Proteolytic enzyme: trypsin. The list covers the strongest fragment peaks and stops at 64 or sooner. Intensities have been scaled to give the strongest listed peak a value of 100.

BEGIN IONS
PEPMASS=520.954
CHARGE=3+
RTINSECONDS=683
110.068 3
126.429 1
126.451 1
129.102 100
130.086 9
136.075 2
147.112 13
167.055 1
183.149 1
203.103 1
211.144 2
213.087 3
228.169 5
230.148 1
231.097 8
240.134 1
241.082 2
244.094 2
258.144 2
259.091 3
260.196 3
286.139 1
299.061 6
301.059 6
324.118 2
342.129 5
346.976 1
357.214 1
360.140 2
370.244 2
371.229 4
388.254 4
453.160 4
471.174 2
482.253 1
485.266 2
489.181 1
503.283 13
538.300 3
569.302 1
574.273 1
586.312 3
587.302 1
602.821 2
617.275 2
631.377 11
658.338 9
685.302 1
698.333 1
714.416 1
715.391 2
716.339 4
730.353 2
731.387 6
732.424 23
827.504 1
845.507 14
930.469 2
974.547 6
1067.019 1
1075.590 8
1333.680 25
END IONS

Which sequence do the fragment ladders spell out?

For the precursor at m/z 520.954 in charge state 3+, the neutral mass is 1559.840 Da.

y series, C-terminal residue first, counted from water plus a proton (19.018):
y1 147.112: +128.094 = K
y2 260.196: +113.084 = L/I
y3 388.254: +128.058 = Q
y4 503.283: +115.029 = D
y5 631.377: +128.094 = K
y6 732.424: +101.047 = T
y7 845.507: +113.083 = L/I
y8 974.547: +129.040 = E
y9 1075.590: +101.043 = T
y11 1333.680: +258.090 = tentatively E + E
From the last y ion to the intact peptide (MH+): 227.17 = maybe K + V; order not shown

The b series goes from the N-terminus, and its starting value is a proton (1.007):
b2 228.169: +227.162 = maybe K + V; order not shown
b3 357.214: +129.045 = E
b5 587.302: +230.088 = maybe E + T; order not shown
b6 716.339: +129.037 = E
b8 930.469: +214.130 = maybe L/I + T; order not shown

Across the two ladders, b 357.214 to the complement of y 1075.590: 129.05 = E

What the steps support is <227.162>EETELTKDQLK; they leave the rest open. Any L could be I.

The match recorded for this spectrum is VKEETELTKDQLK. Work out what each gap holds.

227.162 = VK (calculated 227.163)
The peptide's calculated mass is 1559.841 Da.

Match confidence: 99%
Fragment matches:
ion	m/z
y1+	147.112
y2+	260.196
y3+	388.254
y4+	503.283
y5+	631.377
y6+	732.424
y7+	845.507
y8+	974.547
y9+	1075.590
y9++	538.300
y10++	602.821
y11+	1333.680
y12++	731.387
b2+	228.169
b3+	357.214
b5+	587.302
b6+	716.339
b8+	930.469
y1-H2O+	129.102
y1-NH3+	130.086
y3-H2O+	370.244
y3-NH3+	371.229
y4-H2O+	485.266
y6-H2O+	714.416
y6-NH3+	715.391
y7-H2O+	827.504
y11-H2O++	658.338
b2-NH3+	211.144
b6-H2O+	698.333
ET-CO internal	203.103
ET-H2O internal	213.087
TK internal	230.148
ET internal	231.097
KE-H2O internal	240.134
EE-H2O internal	241.082
DQ internal	244.094
KE internal	258.144
EE internal	259.091
EET-H2O internal	342.129
EET internal	360.140
EETE internal	489.181